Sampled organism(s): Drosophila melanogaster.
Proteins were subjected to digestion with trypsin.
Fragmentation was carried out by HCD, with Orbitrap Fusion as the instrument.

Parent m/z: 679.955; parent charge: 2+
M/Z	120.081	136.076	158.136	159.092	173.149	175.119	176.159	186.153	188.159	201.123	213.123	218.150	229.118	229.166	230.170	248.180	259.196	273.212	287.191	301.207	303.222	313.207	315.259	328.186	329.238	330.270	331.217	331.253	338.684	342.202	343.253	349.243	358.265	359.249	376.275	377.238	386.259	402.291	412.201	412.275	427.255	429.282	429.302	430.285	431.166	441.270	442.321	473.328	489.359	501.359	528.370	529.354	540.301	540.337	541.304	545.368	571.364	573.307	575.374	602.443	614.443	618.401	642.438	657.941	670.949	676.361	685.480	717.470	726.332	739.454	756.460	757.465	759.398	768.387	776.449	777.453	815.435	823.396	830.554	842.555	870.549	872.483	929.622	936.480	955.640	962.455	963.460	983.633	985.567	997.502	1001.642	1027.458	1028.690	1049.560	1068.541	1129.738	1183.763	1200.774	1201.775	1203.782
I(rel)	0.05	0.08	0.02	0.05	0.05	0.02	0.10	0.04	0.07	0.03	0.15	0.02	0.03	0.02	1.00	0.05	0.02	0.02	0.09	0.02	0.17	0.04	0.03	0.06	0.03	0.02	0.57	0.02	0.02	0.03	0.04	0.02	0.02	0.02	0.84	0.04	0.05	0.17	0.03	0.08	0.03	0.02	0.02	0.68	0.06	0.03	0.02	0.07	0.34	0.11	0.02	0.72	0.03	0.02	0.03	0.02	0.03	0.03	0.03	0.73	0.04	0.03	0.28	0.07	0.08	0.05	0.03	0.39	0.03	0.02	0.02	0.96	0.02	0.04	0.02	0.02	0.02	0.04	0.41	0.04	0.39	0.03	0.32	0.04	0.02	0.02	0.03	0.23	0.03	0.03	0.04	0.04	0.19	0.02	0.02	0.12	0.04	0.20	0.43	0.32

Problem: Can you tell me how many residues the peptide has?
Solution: 8 residues.

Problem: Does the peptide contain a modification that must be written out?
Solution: Yes, it has a TMT 6/10/11-plex tag on the N-terminus and a TMT 6/10/11-plex tag on K8.

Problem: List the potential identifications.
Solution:
1. (+229.16)-TVVIDLIK(+229.16): 0.99

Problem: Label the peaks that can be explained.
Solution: internal-ID-CO 201.123 | internal-ID 229.118 | intact tag 230.170 | a1 303.222 | internal-VID 328.186 | b1 331.217 | internal-IDL 342.202 | y1-H2O 358.265 | y1-NH3 359.249 | y1 376.275 | a2 402.291 | b2-H2O 412.275 | internal-VVID 427.255 | b2 430.285 | internal-VIDL 441.270 | y2 489.359 | a3 501.359 | b3 529.354 | y3 602.443 | a4 614.443 | b4 642.438 | precursor-H2O^2 670.949 | y4 717.470 | b5-H2O 739.454 | b5 757.465 | y5 830.554 | a6 842.555 | b6 870.549 | y6 929.622 | a7 955.640 | b7 983.633 | y7 1028.690

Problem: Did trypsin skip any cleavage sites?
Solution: No site was missed.

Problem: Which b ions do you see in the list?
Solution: b1, b2, b3, b4, b5, b6 and b7.